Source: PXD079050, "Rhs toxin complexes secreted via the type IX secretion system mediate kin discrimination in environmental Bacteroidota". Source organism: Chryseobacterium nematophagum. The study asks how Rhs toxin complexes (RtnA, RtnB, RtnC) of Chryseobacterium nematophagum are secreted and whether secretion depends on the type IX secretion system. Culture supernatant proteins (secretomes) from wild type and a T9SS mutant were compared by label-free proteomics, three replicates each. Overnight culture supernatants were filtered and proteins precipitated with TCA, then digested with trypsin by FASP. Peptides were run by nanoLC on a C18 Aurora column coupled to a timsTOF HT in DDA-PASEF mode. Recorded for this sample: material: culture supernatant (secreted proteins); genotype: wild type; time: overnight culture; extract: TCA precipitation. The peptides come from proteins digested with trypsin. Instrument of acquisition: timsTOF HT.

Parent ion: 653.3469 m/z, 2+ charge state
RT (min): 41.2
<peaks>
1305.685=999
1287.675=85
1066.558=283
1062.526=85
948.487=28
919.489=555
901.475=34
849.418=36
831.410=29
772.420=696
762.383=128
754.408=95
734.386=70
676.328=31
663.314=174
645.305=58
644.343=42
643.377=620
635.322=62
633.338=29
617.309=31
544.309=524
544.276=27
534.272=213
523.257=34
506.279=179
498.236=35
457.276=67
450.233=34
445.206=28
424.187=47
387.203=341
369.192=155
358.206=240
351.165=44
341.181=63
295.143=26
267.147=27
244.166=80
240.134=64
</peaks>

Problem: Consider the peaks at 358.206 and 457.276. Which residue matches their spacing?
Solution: Delta = 99.070; match: valine (V) (residue mass 99.068).

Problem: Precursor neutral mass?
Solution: 1304.679 Da, calculated as (m/z − 1.00728) × 2.

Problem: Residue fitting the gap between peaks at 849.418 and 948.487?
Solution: Spacing 99.069 -> valine (V), residue mass 99.068.

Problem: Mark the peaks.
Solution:
y2 244.166
y3 358.206
y4 457.276
y5 544.309
y6 643.377
y7 772.420
y8 919.489
y9 1066.558
b2 240.134
b3 387.203
b4 534.272
b5 663.314
b6 762.383
b7 849.418
b8 948.487
b9 1062.526
y3-NH3 341.181
y7-H2O 754.408
y8-H2O 901.475
b3-H2O 369.192
b5-H2O 645.305
b7-H2O 831.410
b9-NH3 2+ 523.257
a4 506.279
a5 635.322
a6 734.386
precursor-H2O 2+ 644.343
precursor 1305.685
int FF-CO 267.147
int FF 295.143
int FFE 424.187

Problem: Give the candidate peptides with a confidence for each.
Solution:
1. [-17.0265]-QKFFEVSVNPK (near certain, 99%)

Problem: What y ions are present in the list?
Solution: y2, y3, y4, y5, y6, y7, y8 and y9.

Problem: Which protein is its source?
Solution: Thiol-activated cytolysin (D1631_01225, A0A3M7TBS8), residues 219 to 229; the same sequence is also encoded elsewhere (other genes: 1).

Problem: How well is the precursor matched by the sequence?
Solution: Error +2.1 ppm vs. calculated m/z 653.3455.